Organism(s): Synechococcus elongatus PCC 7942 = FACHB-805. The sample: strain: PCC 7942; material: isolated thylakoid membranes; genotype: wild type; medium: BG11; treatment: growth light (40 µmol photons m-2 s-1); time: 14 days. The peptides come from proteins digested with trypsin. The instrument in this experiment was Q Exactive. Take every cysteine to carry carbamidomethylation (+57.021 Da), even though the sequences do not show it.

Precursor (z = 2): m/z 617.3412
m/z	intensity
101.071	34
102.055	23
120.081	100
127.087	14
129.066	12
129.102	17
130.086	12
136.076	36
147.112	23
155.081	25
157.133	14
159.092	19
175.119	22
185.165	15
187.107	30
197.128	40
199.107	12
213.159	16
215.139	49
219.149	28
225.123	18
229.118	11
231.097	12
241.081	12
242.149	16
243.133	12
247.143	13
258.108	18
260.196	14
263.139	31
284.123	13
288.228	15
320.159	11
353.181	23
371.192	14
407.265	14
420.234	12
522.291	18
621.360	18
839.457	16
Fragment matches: 147.112 y_1, 260.196 y_2, 407.265 y_3, 522.291 y_4, 621.360 y_5, 243.133 b_2, 371.192 b_3, 129.102 y_1-H2O, 130.086 y_1-NH3, 225.123 b_2-H2O, 353.181 b_3-H2O, 102.055 a_1, 215.139 a_2, 101.071 immonium Q, 120.081 immonium F
Best candidate: ELQEIVDFLK (confidence 99%)
Modified residues: none
Molecular formula: C57H92N12O18
Calculated monoisotopic mass: 1232.6653 Da
Mass error: +2.1 ppm
Share of listed intensity explained: 46%
Backbone bonds with an ion: 7 of 9
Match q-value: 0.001
Measured neutral mass: 1232.668 Da
Specificity: one end was not made by the enzyme